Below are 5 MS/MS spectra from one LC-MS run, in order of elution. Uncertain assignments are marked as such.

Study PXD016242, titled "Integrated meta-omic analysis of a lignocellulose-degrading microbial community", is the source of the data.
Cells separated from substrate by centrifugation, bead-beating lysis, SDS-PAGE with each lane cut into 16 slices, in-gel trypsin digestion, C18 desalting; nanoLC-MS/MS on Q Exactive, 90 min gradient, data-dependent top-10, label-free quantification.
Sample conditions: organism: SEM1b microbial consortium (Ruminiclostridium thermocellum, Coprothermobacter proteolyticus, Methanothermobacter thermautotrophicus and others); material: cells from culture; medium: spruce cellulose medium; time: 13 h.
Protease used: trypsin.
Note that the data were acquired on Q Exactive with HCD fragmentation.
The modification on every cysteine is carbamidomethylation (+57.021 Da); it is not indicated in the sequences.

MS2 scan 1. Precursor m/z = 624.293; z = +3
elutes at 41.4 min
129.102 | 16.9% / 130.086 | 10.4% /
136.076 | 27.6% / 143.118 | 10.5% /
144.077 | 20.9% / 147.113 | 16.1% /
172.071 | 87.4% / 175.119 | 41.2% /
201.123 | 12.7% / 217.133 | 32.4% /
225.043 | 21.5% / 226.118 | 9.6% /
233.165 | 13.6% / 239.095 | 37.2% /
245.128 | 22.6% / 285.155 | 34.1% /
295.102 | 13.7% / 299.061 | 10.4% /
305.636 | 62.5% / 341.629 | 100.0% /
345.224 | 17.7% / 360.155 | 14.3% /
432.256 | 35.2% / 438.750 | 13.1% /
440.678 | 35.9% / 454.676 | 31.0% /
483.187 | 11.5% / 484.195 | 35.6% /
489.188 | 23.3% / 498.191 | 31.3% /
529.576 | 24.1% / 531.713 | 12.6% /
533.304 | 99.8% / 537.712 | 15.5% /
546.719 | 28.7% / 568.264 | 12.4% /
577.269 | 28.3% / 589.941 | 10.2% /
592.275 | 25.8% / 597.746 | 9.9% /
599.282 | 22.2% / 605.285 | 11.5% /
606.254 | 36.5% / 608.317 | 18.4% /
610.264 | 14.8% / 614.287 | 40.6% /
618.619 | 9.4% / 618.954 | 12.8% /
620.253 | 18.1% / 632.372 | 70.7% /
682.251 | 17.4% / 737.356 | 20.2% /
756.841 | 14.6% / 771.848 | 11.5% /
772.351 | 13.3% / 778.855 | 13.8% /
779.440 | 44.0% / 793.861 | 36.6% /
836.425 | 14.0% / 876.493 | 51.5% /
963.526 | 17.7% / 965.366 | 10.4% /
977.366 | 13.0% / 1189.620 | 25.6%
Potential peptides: {"NGIPFDPESPFVTSGIR, carrying a calcium ion in place of two protons (+37.947 Da) at an undetermined site": "high, 90%"}
Observed mass: 1869.857 Da
Annotation:
129.102 | 16.9% (unassigned) / 130.086 | 10.4% (unassigned) /
136.076 | 27.6% (unassigned) / 143.118 | 10.5% (unassigned) /
144.077 | 20.9% (a2+) / 147.113 | 16.1% (unassigned) /
172.071 | 87.4% (b2+) / 175.119 | 41.2% (y1+) /
201.123 | 12.7% (unassigned) / 217.133 | 32.4% (unassigned) /
225.043 | 21.5% (unassigned) / 226.118 | 9.6% (unassigned) /
233.165 | 13.6% (unassigned) / 239.095 | 37.2% (unassigned) /
245.128 | 22.6% (unassigned) / 285.155 | 34.1% (b3+) /
295.102 | 13.7% (unassigned) / 299.061 | 10.4% (unassigned) /
305.636 | 62.5% (unassigned) / 341.629 | 100.0% (unassigned) /
345.224 | 17.7% (y3+) / 360.155 | 14.3% (unassigned) /
432.256 | 35.2% (y4+) / 438.750 | 13.1% (y8++) /
440.678 | 35.9% (unassigned) / 454.676 | 31.0% (unassigned) /
483.187 | 11.5% (unassigned) / 484.195 | 35.6% (unassigned) /
489.188 | 23.3% (unassigned) / 498.191 | 31.3% (unassigned) /
529.576 | 24.1% (y14+++) / 531.713 | 12.6% (unassigned) /
533.304 | 99.8% (y5+) / 537.712 | 15.5% (unassigned) /
546.719 | 28.7% (unassigned) / 568.264 | 12.4% (unassigned) /
577.269 | 28.3% (unassigned) / 589.941 | 10.2% (unassigned) /
592.275 | 25.8% (unassigned) / 597.746 | 9.9% (unassigned) /
599.282 | 22.2% (unassigned) / 605.285 | 11.5% (unassigned) /
606.254 | 36.5% (unassigned) / 608.317 | 18.4% (unassigned) /
610.264 | 14.8% (unassigned) / 614.287 | 40.6% (unassigned) /
618.619 | 9.4% (precursor-NH3+++) / 618.954 | 12.8% (precursor-NH3+++ isotope) /
620.253 | 18.1% (unassigned) / 632.372 | 70.7% (y6+) /
682.251 | 17.4% (b6+) / 737.356 | 20.2% (unassigned) /
756.841 | 14.6% (unassigned) / 771.848 | 11.5% (unassigned) /
772.351 | 13.3% (unassigned) / 778.855 | 13.8% (unassigned) /
779.440 | 44.0% (y7+) / 793.861 | 36.6% (y14++) /
836.425 | 14.0% (unassigned) / 876.493 | 51.5% (y8+) /
963.526 | 17.7% (y9+) / 965.366 | 10.4% (unassigned) /
977.366 | 13.0% (b9-H2O+) / 1189.620 | 25.6% (y11+)

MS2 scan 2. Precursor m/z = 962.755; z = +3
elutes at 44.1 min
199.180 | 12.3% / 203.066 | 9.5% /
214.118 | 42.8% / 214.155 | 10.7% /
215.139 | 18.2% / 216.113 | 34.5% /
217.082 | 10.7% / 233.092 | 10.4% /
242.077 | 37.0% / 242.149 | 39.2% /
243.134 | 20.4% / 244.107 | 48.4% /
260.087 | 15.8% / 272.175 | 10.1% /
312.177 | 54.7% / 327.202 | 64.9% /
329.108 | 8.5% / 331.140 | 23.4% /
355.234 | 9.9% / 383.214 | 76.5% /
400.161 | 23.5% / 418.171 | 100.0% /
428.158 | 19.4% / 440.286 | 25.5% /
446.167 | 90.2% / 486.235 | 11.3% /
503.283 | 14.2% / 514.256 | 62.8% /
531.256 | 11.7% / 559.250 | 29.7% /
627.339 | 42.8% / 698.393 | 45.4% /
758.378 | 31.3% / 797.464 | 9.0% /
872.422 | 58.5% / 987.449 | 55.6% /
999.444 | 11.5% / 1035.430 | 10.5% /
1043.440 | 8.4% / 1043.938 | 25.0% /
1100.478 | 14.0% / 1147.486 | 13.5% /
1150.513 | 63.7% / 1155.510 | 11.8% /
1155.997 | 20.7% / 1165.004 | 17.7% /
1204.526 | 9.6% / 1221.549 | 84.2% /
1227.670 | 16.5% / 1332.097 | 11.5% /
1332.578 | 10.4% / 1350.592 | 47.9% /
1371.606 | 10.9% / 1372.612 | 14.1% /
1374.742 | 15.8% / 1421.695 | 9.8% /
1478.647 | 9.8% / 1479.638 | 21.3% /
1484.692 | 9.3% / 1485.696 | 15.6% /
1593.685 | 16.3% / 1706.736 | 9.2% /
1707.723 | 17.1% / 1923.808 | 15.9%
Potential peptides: {"DSGWIQLYSENNQ[+0.9840]EAYDNMLMAHR": "moderate, 65%", "DSGWIQLYSENN[+0.9840]QEAYDNMLMAHR": "very low, 25%", "DSGWIQLYSEN[+0.9840]NQEAYDNMLMAHR": "very low, 5%"}
Observed mass: 2885.243 Da
Annotation (best match):
199.180 | 12.3% (unassigned) / 203.066 | 9.5% (b2+) /
214.118 | 42.8% (unassigned) / 214.155 | 10.7% (int. IQ-CO) /
215.139 | 18.2% (unassigned) / 216.113 | 34.5% (int. GW-CO) /
217.082 | 10.7% (int. SE) / 233.092 | 10.4% (unassigned) /
242.077 | 37.0% (b3-H2O+) / 242.149 | 39.2% (int. IQ) /
243.134 | 20.4% (unassigned) / 244.107 | 48.4% (int. GW) /
260.087 | 15.8% (b3+) / 272.175 | 10.1% (unassigned) /
312.177 | 54.7% (y2+) / 327.202 | 64.9% (unassigned) /
329.108 | 8.5% (unassigned) / 331.140 | 23.4% (int. SGW) /
355.234 | 9.9% (int. IQL) / 383.214 | 76.5% (y3+) /
400.161 | 23.5% (unassigned) / 418.171 | 100.0% (a4+) /
428.158 | 19.4% (b4-H2O+) / 440.286 | 25.5% (unassigned) /
446.167 | 90.2% (b4+) / 486.235 | 11.3% (unassigned) /
503.283 | 14.2% (unassigned) / 514.256 | 62.8% (y4+) /
531.256 | 11.7% (a5+) / 559.250 | 29.7% (b5+) /
627.339 | 42.8% (y5+) / 698.393 | 45.4% (unassigned) /
758.378 | 31.3% (y6+) / 797.464 | 9.0% (unassigned) /
872.422 | 58.5% (y7+) / 987.449 | 55.6% (y8+) /
999.444 | 11.5% (unassigned) / 1035.430 | 10.5% (unassigned) /
1043.440 | 8.4% (unassigned) / 1043.938 | 25.0% (y17++) /
1100.478 | 14.0% (y18++) / 1147.486 | 13.5% (unassigned) /
1150.513 | 63.7% (y9+) / 1155.510 | 11.8% (unassigned) /
1155.997 | 20.7% (y19-NH3++) / 1165.004 | 17.7% (unassigned) /
1204.526 | 9.6% (y10-NH3+) / 1221.549 | 84.2% (y10+) /
1227.670 | 16.5% (unassigned) / 1332.097 | 11.5% (unassigned) /
1332.578 | 10.4% (y11-H2O+) / 1350.592 | 47.9% (y11+) /
1371.606 | 10.9% (unassigned) / 1372.612 | 14.1% (unassigned) /
1374.742 | 15.8% (unassigned) / 1421.695 | 9.8% (unassigned) /
1478.647 | 9.8% (unassigned) / 1479.638 | 21.3% (y12+) /
1484.692 | 9.3% (unassigned) / 1485.696 | 15.6% (unassigned) /
1593.685 | 16.3% (y13+) / 1706.736 | 9.2% (unassigned) /
1707.723 | 17.1% (y14+) / 1923.808 | 15.9% (y16+)

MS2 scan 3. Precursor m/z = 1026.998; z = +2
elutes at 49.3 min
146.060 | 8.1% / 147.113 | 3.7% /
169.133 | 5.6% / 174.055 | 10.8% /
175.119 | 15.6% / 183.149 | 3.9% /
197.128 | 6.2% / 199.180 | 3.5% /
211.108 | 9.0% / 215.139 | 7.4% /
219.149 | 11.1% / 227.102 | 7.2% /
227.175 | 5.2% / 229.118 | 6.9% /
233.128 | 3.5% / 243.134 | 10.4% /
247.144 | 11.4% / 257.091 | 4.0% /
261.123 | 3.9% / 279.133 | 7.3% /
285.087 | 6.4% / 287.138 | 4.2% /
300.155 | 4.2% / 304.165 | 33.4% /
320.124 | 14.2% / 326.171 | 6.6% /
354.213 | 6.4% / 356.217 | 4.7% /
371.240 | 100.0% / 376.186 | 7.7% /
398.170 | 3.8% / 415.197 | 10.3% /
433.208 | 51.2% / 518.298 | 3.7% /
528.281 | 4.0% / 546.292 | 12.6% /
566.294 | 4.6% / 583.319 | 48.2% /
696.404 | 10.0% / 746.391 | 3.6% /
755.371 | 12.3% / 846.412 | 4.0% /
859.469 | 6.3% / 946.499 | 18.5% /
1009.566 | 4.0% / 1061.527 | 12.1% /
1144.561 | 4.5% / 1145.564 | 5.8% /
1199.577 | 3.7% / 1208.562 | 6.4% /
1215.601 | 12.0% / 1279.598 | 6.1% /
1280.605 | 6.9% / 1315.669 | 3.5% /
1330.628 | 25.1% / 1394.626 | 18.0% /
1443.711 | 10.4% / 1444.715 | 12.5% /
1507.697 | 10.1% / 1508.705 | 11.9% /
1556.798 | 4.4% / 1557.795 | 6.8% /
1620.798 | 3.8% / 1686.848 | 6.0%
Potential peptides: {"IW[+3.9949]ELIDAM[+15.9949]DSYIPDPVR": "high, 90%"}
Elemental formula: C92H141N21O30S | Share of listed intensity explained: 80% | Backbone bonds with an ion: 13 of 16 | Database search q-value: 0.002 | Observed mass: 2051.981 Da
Annotation:
146.060 | 8.1% (unassigned) / 147.113 | 3.7% (unassigned) /
169.133 | 5.6% (int. PV-CO) / 174.055 | 10.8% (unassigned) /
175.119 | 15.6% (y1+) / 183.149 | 3.9% (unassigned) /
197.128 | 6.2% (int. PV) / 199.180 | 3.5% (int. LI-CO) /
211.108 | 9.0% (unassigned) / 215.139 | 7.4% (int. EL-CO) /
219.149 | 11.1% (unassigned) / 227.102 | 7.2% (unassigned) /
227.175 | 5.2% (int. LI) / 229.118 | 6.9% (int. ID) /
233.128 | 3.5% (unassigned) / 243.134 | 10.4% (int. EL) /
247.144 | 11.4% (unassigned) / 257.091 | 4.0% (unassigned) /
261.123 | 3.9% (unassigned) / 279.133 | 7.3% (unassigned) /
285.087 | 6.4% (unassigned) / 287.138 | 4.2% (unassigned) /
300.155 | 4.2% (int. IDA) / 304.165 | 33.4% (b2+) /
320.124 | 14.2% (int. W[+3.9949]E) / 326.171 | 6.6% (int. IPD) /
354.213 | 6.4% (y3-NH3+) / 356.217 | 4.7% (int. ELI) /
371.240 | 100.0% (y3+) / 376.186 | 7.7% (unassigned) /
398.170 | 3.8% (unassigned) / 415.197 | 10.3% (b3-H2O+) /
433.208 | 51.2% (b3+) / 518.298 | 3.7% (a4+) /
528.281 | 4.0% (b4-H2O+) / 546.292 | 12.6% (b4+) /
566.294 | 4.6% (y5-NH3+) / 583.319 | 48.2% (y5+) /
696.404 | 10.0% (y6+) / 746.391 | 3.6% (unassigned) /
755.371 | 12.3% (unassigned) / 846.412 | 4.0% (unassigned) /
859.469 | 6.3% (y7+) / 946.499 | 18.5% (y8+) /
1009.566 | 4.0% (unassigned) / 1061.527 | 12.1% (y9+) /
1144.561 | 4.5% (y10-CH4SO+) / 1145.564 | 5.8% (y10-CH4SO+ isotope) /
1199.577 | 3.7% (unassigned) / 1208.562 | 6.4% (y10+) /
1215.601 | 12.0% (y11-CH4SO+) / 1279.598 | 6.1% (y11+) /
1280.605 | 6.9% (y11+ isotope) / 1315.669 | 3.5% (unassigned) /
1330.628 | 25.1% (y12-CH4SO+) / 1394.626 | 18.0% (y12+) /
1443.711 | 10.4% (y13-CH4SO+) / 1444.715 | 12.5% (y13-CH4SO+ isotope) /
1507.697 | 10.1% (y13+) / 1508.705 | 11.9% (y13+ isotope) /
1556.798 | 4.4% (y14-CH4SO+) / 1557.795 | 6.8% (y14-CH4SO+ isotope) /
1620.798 | 3.8% (y14+) / 1686.848 | 6.0% (unassigned)

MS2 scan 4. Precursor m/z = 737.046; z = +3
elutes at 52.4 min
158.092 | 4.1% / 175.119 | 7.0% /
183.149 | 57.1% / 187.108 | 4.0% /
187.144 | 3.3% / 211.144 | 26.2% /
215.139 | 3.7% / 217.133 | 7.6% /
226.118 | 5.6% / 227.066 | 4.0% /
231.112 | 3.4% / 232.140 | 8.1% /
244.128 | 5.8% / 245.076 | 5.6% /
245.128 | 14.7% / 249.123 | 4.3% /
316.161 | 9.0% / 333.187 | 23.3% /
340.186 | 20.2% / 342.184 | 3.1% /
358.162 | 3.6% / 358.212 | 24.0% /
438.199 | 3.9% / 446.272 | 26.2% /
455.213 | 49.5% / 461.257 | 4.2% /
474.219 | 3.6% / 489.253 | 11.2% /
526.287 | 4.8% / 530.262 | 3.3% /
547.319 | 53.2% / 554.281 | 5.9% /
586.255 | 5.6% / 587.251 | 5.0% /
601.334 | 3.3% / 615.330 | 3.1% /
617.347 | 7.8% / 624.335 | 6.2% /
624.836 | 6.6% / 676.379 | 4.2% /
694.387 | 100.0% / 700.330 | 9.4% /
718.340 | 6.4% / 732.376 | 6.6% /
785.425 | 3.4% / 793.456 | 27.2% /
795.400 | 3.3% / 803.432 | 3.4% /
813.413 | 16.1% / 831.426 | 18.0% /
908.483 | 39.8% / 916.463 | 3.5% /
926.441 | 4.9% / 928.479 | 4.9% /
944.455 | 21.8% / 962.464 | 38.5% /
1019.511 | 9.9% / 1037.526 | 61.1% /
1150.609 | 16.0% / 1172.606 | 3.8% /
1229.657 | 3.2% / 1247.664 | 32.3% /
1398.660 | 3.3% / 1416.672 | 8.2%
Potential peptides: none found
Observed mass: 2208.116 Da

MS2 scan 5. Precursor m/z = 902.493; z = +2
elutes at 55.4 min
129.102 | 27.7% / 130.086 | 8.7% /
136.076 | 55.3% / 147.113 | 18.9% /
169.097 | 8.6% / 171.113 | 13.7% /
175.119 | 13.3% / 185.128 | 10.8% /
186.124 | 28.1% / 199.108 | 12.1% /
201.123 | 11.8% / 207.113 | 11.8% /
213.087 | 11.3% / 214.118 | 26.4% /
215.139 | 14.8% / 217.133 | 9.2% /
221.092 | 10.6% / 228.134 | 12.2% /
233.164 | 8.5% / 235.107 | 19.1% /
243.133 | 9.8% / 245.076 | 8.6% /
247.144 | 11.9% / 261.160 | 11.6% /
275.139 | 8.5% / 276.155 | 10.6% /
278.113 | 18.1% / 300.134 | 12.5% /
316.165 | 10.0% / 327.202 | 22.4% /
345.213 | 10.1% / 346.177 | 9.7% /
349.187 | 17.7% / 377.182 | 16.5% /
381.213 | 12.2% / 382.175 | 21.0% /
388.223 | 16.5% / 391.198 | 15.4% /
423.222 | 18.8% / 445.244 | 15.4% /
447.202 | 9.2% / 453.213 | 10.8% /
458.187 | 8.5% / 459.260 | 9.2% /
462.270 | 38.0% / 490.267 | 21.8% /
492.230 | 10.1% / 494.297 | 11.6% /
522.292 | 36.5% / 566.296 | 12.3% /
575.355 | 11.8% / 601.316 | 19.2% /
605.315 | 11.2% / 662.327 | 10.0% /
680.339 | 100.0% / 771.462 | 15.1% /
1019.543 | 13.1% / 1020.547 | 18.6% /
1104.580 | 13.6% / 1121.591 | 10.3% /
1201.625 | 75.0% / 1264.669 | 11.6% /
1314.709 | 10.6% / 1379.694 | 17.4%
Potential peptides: {"LGYGVLPPDLVPW[+15.9949]FSK": "moderate, 70%", "LGYGVLPPDLVP[+15.9949]WFSK": "very low, 5%"}
Observed mass: 1802.971 Da
Annotation (best match):
129.102 | 27.7% (y1-H2O+) / 130.086 | 8.7% (y1-NH3+) /
136.076 | 55.3% (imm Y) / 147.113 | 18.9% (y1+) /
169.097 | 8.6% (unassigned) / 171.113 | 13.7% (b2+) /
175.119 | 13.3% (unassigned) / 185.128 | 10.8% (unassigned) /
186.124 | 28.1% (unassigned) / 199.108 | 12.1% (unassigned) /
201.123 | 11.8% (unassigned) / 207.113 | 11.8% (unassigned) /
213.087 | 11.3% (unassigned) / 214.118 | 26.4% (unassigned) /
215.139 | 14.8% (unassigned) / 217.133 | 9.2% (unassigned) /
221.092 | 10.6% (unassigned) / 228.134 | 12.2% (unassigned) /
233.164 | 8.5% (unassigned) / 235.107 | 19.1% (unassigned) /
243.133 | 9.8% (unassigned) / 245.076 | 8.6% (unassigned) /
247.144 | 11.9% (unassigned) / 261.160 | 11.6% (unassigned) /
275.139 | 8.5% (unassigned) / 276.155 | 10.6% (unassigned) /
278.113 | 18.1% (int. GYG) / 300.134 | 12.5% (unassigned) /
316.165 | 10.0% (b3-H2O+) / 327.202 | 22.4% (unassigned) /
345.213 | 10.1% (unassigned) / 346.177 | 9.7% (unassigned) /
349.187 | 17.7% (unassigned) / 377.182 | 16.5% (int. GYGV) /
381.213 | 12.2% (y3+) / 382.175 | 21.0% (unassigned) /
388.223 | 16.5% (unassigned) / 391.198 | 15.4% (b4+) /
423.222 | 18.8% (int. LPPD) / 445.244 | 15.4% (unassigned) /
447.202 | 9.2% (int. PW[+15.9949]F) / 453.213 | 10.8% (unassigned) /
458.187 | 8.5% (unassigned) / 459.260 | 9.2% (unassigned) /
462.270 | 38.0% (a5+) / 490.267 | 21.8% (b5+) /
492.230 | 10.1% (unassigned) / 494.297 | 11.6% (unassigned) /
522.292 | 36.5% (int. PPDLV) / 566.296 | 12.3% (unassigned) /
575.355 | 11.8% (unassigned) / 601.316 | 19.2% (y10++) /
605.315 | 11.2% (unassigned) / 662.327 | 10.0% (y5-H2O+) /
680.339 | 100.0% (y5+) / 771.462 | 15.1% (unassigned) /
1019.543 | 13.1% (unassigned) / 1020.547 | 18.6% (unassigned) /
1104.580 | 13.6% (y9+) / 1121.591 | 10.3% (unassigned) /
1201.625 | 75.0% (y10+) / 1264.669 | 11.6% (unassigned) /
1314.709 | 10.6% (y11+) / 1379.694 | 17.4% (unassigned)